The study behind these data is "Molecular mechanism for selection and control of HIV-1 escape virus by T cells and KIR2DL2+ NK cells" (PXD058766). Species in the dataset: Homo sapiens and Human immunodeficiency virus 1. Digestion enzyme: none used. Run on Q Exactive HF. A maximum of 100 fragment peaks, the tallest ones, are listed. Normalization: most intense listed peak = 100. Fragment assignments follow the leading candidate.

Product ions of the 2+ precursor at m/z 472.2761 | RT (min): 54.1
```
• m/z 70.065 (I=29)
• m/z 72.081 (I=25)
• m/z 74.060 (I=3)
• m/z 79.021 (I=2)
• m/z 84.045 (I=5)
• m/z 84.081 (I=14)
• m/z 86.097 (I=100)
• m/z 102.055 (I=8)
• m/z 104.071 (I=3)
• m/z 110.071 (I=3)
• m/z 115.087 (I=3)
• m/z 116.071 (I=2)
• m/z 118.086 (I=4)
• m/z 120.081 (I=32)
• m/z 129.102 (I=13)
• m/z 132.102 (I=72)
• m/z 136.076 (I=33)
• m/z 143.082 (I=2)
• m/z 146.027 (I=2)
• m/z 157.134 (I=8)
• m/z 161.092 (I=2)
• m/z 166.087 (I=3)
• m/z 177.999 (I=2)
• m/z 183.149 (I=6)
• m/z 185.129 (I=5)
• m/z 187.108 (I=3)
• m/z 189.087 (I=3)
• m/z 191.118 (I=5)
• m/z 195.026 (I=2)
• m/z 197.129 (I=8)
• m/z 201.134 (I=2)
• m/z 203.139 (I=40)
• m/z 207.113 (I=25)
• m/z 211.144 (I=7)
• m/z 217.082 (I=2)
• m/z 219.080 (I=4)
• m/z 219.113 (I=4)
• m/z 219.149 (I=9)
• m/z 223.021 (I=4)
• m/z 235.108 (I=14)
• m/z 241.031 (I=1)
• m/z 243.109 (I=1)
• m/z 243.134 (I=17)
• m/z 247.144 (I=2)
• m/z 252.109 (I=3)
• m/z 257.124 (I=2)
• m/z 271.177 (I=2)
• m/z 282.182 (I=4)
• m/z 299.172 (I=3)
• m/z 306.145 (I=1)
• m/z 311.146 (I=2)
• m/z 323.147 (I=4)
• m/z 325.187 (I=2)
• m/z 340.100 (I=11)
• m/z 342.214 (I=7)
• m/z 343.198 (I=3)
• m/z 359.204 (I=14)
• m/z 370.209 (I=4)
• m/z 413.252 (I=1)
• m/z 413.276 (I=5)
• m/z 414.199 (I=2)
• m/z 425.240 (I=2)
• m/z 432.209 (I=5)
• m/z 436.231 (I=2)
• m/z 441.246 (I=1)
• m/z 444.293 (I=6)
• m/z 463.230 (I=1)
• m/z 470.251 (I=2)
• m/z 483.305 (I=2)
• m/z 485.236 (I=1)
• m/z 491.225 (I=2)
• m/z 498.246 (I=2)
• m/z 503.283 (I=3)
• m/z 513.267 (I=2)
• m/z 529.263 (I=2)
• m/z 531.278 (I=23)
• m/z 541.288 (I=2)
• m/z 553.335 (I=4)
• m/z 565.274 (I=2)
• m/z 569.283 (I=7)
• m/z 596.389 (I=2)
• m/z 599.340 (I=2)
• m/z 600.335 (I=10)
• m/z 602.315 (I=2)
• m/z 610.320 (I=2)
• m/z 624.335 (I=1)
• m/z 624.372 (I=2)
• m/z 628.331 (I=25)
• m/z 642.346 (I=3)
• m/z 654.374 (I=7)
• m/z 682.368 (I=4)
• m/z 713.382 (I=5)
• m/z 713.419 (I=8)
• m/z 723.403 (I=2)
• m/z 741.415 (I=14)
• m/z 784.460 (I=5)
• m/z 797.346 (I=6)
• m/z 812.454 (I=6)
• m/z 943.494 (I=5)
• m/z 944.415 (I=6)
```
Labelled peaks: {"132.102": "y1", "203.139": "y2", "413.276": "y4", "189.087": "b2", "432.209": "b4", "531.278": "b5", "628.331": "b6", "741.415": "b7", "812.454": "b8", "185.129": "y2-18", "299.172": "b3-18", "414.199": "b4-18", "513.267": "b5-18", "610.320": "b6-18", "723.403": "b7-18", "161.092": "a2", "503.283": "a5", "600.335": "a6", "713.419": "a7", "784.460": "a8", "183.149": "internal PL-28", "197.129": "internal VP", "211.144": "internal PL", "282.182": "internal PLA", "343.198": "internal KDV", "425.240": "internal DVPL", "70.065": "imm(P)", "72.081": "imm(V)", "74.060": "imm(T)", "84.081": "imm(K-17)", "86.097": "imm(L/I)"}
Sequences that fit:
* STKDVPLAL (very strong)
Intensity explained: 55%
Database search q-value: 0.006
Organism: Homo sapiens
Precursor neutral mass: 942.538 Da